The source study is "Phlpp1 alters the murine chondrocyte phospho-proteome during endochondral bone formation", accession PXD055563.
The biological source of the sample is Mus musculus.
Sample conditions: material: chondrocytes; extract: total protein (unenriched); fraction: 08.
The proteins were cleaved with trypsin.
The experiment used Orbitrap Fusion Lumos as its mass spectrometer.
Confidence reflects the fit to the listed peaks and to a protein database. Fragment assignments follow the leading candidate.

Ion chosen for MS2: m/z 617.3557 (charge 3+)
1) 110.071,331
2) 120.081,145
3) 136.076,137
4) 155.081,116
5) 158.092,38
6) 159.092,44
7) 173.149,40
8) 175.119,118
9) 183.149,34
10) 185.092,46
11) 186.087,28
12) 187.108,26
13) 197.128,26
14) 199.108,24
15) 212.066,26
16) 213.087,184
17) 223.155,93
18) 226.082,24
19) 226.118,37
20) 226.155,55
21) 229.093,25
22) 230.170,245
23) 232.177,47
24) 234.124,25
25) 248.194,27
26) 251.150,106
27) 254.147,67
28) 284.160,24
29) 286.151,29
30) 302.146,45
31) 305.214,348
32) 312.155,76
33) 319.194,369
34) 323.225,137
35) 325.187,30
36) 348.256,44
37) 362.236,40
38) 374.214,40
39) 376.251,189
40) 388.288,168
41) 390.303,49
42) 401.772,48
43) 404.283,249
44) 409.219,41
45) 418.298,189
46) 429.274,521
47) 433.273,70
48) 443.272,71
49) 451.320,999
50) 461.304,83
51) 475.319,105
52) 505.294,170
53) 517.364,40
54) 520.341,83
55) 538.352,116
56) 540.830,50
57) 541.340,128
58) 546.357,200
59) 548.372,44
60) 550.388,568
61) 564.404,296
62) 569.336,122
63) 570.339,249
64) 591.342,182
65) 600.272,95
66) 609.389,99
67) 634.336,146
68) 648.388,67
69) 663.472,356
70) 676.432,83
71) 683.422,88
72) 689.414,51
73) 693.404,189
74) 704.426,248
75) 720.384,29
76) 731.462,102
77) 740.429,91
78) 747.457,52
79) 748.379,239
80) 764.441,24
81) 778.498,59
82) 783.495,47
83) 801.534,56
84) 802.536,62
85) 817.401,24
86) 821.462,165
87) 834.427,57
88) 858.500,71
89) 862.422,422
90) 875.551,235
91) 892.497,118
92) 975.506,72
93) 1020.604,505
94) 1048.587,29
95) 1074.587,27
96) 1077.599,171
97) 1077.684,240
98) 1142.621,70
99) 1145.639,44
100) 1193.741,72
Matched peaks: y1 +K[TMTpro] 451.320 | y2 +L 564.404 | y3 +V 663.472 | y4 +D 778.498 | y5 +P 875.551 | b1 +[TMTpro]-A 376.251 | b2 +E 505.294 | b3 +E 634.336 | b4 +N 748.379 | b5 +N 862.422 | b6 +L 975.506 | y5-H2O²⁺ 429.274 | a1 348.256 | a4 720.384 | a5 834.427 | internal PDV 312.155 | internal NLP 325.187 | tag ion 305.214
Match: [TMTpro]-AEENNLPDVLK[TMTpro]
Certainty: 99%
Elemental formula: C69[13C]14H138N16[15N]4O26
Cleavages seen: 10 of 10
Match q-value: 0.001
Protein match: Prolyl 3-hydroxylase OGFOD1 (Ogfod1, Q3U0K8)
Measured neutral mass: 1849.045 Da
Order taken from the database: none